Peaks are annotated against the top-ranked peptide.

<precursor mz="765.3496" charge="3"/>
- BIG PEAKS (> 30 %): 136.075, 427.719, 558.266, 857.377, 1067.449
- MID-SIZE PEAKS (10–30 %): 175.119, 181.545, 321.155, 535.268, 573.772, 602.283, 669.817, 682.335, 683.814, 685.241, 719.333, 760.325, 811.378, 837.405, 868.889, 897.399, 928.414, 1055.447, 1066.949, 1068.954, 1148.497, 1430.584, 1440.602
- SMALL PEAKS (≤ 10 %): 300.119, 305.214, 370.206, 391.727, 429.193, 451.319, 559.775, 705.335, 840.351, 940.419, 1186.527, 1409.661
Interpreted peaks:
imm. Y 136.075
y1 175.119
internal-PSD 300.119
whole tag 305.214
y2-NH3 321.155
b3++ 370.206
b4++ 427.719
y7++ 429.193
y4 558.266
b6++ 573.772
b7++ 602.283
b8++ 683.814
b9++ 719.333
y6 760.325
b11++ 811.378
b4-NH3 837.405
y7-NH3 840.351
y7 857.377
b12++ 868.889
b13++ 897.399
y8 928.414
y10 1148.497
b7-NH3 1186.527
y12 1440.602
First choice: [TMTpro]-YRDN[Deamidated]YEGYAPSDGYYR
Chance of being right: 99%
Modified residues: a TMTpro tag on the N-terminus and deamidation on N4
Chemical formula: C97[13C]7H141N23[15N]2O34
Theoretical neutral mass: 2293.0248 Da
Share of listed intensity explained: 71%
Source protein: Synaptic vesicle glycoprotein 2B (Sv2b, Q8BG39)
Residues: 6-21
Species: Mus musculus
Precursor neutral mass: 2293.027 Da

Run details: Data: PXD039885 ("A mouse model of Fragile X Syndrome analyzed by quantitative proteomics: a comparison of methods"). Species sampled: Mus musculus. The study compares seven quantitative proteomics strategies (label-free DDA, BoxCar, DIA, and several TMTpro methods including MS2, SPS-MS3, real-time search and complementary ion quantification) on cerebellum from wild type and Fmr1 knockout mice, a model of Fragile X Syndrome. Four biological replicates per genotype, each pooled from three mice, were prepared. In TMT runs all samples of both genotypes are multiplexed in one run. Cryopulverized cerebellum lysed by sonication, DTT/CAA, SP3 cleanup and on-bead Trypsin/LysC digestion; TMTpro labeling and high pH reverse phase fractionation; EASY-nLC 1200, 50 cm EASY-Spray column, Orbitrap Eclipse with MS2, SPS-MS3 or RTS-MS3 acquisition. Recorded for this sample: material: cerebellum; tmt mix: wild type and Fmr1 knockout. Digestion was done with trypsin. Instrument = Orbitrap Eclipse; fragmentation = HCD.